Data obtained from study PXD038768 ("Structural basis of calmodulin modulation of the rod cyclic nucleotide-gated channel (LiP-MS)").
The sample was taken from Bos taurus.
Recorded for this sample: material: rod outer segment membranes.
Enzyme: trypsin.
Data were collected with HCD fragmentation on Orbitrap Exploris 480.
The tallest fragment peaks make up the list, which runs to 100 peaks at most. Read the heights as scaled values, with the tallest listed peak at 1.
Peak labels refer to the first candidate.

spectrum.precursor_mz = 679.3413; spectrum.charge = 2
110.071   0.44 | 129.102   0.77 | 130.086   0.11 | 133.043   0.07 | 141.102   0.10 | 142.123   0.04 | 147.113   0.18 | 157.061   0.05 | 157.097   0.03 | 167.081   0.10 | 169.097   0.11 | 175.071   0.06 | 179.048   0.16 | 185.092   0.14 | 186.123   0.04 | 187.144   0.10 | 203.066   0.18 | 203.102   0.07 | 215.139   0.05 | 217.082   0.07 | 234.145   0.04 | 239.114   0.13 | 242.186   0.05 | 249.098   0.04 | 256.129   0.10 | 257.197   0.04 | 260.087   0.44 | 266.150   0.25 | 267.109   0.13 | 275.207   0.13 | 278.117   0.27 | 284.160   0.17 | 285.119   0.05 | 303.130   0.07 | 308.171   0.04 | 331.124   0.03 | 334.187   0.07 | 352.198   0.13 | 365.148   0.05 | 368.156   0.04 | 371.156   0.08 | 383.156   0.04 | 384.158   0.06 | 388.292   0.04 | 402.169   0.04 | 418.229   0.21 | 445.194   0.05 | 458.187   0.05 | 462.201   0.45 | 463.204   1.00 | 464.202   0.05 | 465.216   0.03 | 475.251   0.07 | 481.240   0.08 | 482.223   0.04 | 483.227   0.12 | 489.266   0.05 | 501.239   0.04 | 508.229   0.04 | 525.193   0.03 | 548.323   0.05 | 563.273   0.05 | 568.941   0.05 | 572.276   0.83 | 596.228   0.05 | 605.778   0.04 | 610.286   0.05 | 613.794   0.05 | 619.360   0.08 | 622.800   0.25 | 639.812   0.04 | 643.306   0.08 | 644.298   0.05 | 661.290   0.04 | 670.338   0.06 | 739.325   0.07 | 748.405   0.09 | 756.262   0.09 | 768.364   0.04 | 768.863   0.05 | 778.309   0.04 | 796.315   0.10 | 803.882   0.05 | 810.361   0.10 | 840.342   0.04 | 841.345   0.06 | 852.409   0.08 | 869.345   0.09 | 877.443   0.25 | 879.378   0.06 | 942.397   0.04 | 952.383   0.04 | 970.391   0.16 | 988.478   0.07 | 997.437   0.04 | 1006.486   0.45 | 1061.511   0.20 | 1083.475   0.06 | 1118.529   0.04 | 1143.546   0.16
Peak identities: 147.113 (y1); 275.207 (y2); 388.292 (y3); 548.323 (y4); 619.360 (y5); 748.405 (y6); 877.443 (y7); 1006.486 (y8); 1143.546 (y9); 572.276 (y9++); 622.800 (y10++); 215.139 (b2); 352.198 (b3); 481.240 (b4); 610.286 (b5); 739.325 (b6); 810.361 (b7); 970.391 (b8); 1083.475 (b9); 129.102 (y1-H2O); 130.086 (y1-NH3); 257.197 (y2-H2O); 988.478 (y8-H2O); 563.273 (y9-H2O++); 613.794 (y10-H2O++); 334.187 (b3-H2O); 952.383 (b8-H2O); 187.144 (a2); 942.397 (a8); 670.338 (precursor-H2O++); 368.156 (int. THE); 525.193 (int. HEEE); 110.071 (imm(H)); 133.043 (imm(C(cam)))
Peptide matches:
1. LTHEEEAC(+57.02)LKK: very high, 99%
Formula: C57H96N16O20S; Monoisotopic mass: 1356.6708 Da; Precursor error: -2.0 ppm; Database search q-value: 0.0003; Cleavage: one end was not made by the enzyme; Order not fixed by the main ion series: none